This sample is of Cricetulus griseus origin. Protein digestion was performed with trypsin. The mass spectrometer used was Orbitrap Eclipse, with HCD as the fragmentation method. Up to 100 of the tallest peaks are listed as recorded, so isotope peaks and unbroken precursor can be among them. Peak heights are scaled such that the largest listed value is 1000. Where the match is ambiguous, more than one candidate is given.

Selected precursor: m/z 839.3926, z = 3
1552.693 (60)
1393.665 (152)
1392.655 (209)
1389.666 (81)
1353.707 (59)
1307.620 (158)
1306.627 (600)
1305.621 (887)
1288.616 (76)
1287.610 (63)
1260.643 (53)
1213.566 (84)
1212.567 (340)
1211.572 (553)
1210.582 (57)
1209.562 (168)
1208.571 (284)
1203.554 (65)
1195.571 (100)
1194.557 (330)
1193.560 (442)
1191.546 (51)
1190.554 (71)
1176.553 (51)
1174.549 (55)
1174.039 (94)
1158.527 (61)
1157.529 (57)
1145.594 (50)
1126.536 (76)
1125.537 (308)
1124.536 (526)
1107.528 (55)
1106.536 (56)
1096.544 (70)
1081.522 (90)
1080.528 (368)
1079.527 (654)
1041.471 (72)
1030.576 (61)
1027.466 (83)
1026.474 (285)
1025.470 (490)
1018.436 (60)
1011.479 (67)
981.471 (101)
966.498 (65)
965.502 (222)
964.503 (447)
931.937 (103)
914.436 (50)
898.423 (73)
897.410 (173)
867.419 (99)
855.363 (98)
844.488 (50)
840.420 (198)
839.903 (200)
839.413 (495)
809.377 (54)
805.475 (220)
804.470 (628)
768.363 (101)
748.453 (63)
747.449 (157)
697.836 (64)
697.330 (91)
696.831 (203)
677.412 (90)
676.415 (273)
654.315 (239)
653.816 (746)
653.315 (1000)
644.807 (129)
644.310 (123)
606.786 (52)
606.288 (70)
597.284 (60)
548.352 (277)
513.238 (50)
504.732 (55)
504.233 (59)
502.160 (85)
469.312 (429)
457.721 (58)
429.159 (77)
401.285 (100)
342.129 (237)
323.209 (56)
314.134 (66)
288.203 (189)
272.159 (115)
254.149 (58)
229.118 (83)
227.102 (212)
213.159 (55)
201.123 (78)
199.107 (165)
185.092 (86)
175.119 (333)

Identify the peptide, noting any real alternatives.
GLTMLDHEQVSPEDC[Carbamidomethyl]GAQFLIR
Confidence: fairly confident, 90%

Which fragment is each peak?
y(11)^2 653.315, y(11) 1305.621, y(11)^2+i 653.816, y(9) 1079.527, y(7) 804.470, y(11)+i 1306.627, b(11) 1211.572, b(10) 1124.536, b(9) 1025.470, y(8) 964.503, b(11)-18 1193.560, y(9)+i 1080.528, b(11)+i 1212.567, y(1) 175.119, b(11)-18+i 1194.557, b(10)+i 1125.537, b(9)+i 1026.474, y(10) 1208.571, y(4) 548.352, y(5) 676.415, y(11)^2+2i 654.315, PED internal 342.129, y(8)+i 965.502, y(7)+i 805.475, PE internal 227.102, y(12) 1392.655, y(12)^2 696.831, y(2) 288.203, b(8) 897.410, PE-28 internal 199.107, y(11)+2i 1307.620, y(6) 747.449, y(12)+i 1393.665, y(11)-17^2 644.807, y(11)-18^2 644.310, b(3) 272.159, b(7) 768.363, y(3) 401.285, y(12)^2+i 697.330, y(9)+2i 1081.522, y(5)+i 677.412, SP internal 185.092, PEDC[Carbamidomethyl] internal 502.160, b(11)+2i 1213.566, LD internal 229.118, LD-28 internal 201.123, SPED internal 429.159, y(11)-18+i 1288.616, b(10)+2i 1126.536, y(10)-18 1190.554, b(11)^2 606.288, a(10) 1096.544, SPE internal 314.134, y(8)+2i 966.498, y(12)^2+2i 697.836, y(11)-18 1287.610, y(6)+i 748.453, b(11)-18^2 597.284, b(14) 1552.693, b(9)-18^2 504.233, b(3)-18 254.149, b(10)-18 1106.536, b(9)-18^2+i 504.732, b(11)^2+i 606.786, b(9)^2 513.238